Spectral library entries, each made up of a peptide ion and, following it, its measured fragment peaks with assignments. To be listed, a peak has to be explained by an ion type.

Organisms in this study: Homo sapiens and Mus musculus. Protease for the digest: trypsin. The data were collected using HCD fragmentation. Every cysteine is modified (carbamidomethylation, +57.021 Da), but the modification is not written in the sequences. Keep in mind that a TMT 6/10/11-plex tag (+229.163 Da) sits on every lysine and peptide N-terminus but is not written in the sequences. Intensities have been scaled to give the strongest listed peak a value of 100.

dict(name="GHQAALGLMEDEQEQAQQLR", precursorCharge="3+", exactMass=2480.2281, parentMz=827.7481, peaks=[(175.118,28,"y1"),(230.169,24,"whole tag"),(240.097,10,"internal EQ-H2O"),(245.075,6,"internal ED"),(258.108,8,"internal EQ"),(276.658,43,"b3++"),(288.202,12,"y2"),(312.176,100,"b4++"),(347.695,71,"b5++"),(376.118,7,"internal MED"),(396.256,6,"a2"),(404.237,16,"b6++"),(416.260,9,"y3"),(424.250,34,"b2"),(432.748,62,"b7++"),(544.320,11,"y4"),(552.309,20,"b3"),(615.357,18,"y5"),(623.346,25,"b4"),(666.392,7,"a5"),(694.383,28,"b5"),(726.385,7,"y6-NH3"),(743.417,17,"y6"),(807.468,18,"b6"),(864.487,23,"b7"),(872.458,15,"y7"),(977.573,11,"b8"),(1000.514,13,"y8"),(1129.558,13,"y9"),(1244.585,11,"y10"),(1373.630,13,"y11"),(1504.667,9,"y12")])
Match probability: 99%

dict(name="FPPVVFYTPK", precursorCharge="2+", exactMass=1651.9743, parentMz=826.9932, peaks=[(169.133,5,"internal PV-CO"),(197.128,10,"internal PV"),(230.170,100,"whole tag"),(294.181,19,"internal PPV"),(296.196,6,"internal PVV"),(349.243,37,"a1"),(376.275,17,"y1"),(377.238,53,"b1"),(393.249,21,"internal PPVV"),(443.266,4,"internal PVVF"),(473.328,80,"y2"),(474.288,4,"b2"),(540.317,10,"internal PPVVF"),(574.375,23,"y3"),(638.878,32,"y9++"),(642.415,6,"a4"),(670.414,10,"b4"),(703.379,7,"internal PPVVFY"),(737.438,18,"y4"),(769.478,9,"b5"),(884.505,21,"y5"),(916.547,5,"b6"),(983.572,11,"y6"),(1079.607,4,"b7"),(1161.680,4,"y8-H2O"),(1179.694,7,"y8"),(1276.744,18,"y9")])
Match probability: 99%